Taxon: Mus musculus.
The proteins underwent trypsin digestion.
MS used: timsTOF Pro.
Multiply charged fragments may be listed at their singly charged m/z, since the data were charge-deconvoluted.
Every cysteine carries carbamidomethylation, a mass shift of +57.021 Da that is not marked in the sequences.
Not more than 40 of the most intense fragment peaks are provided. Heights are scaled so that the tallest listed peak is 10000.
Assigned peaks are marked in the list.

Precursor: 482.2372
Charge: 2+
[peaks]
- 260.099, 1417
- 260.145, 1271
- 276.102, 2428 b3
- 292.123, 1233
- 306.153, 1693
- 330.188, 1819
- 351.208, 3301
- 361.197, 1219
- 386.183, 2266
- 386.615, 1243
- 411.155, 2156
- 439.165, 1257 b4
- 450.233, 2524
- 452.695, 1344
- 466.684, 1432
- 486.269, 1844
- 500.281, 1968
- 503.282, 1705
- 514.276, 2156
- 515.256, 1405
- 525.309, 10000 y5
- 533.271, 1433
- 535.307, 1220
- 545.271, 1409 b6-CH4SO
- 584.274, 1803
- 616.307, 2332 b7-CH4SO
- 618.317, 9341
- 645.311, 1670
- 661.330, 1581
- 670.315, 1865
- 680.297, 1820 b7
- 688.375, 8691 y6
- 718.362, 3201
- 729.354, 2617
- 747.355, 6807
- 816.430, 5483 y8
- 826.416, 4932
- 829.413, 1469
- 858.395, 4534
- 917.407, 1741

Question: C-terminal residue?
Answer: Residue: lysine (K).

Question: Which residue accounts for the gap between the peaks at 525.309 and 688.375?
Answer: The match is tyrosine (Y): gap 163.066, residue mass 163.063.

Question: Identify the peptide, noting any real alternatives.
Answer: M[Oxidation]GAYGLAHK
ID confidence: fairly confident, 95%
Could also be: nothing close

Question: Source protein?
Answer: Epididymal-specific lipocalin-5 (Lcn5, A2AJB7), residues 53 to 61.

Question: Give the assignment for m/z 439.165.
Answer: The signal at m/z 439.165 corresponds to b4, namely the first 4 residues (MGAY), charge 1+.

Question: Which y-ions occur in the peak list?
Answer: y5, y6 and y8.

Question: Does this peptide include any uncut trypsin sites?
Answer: Missed cleavages: none.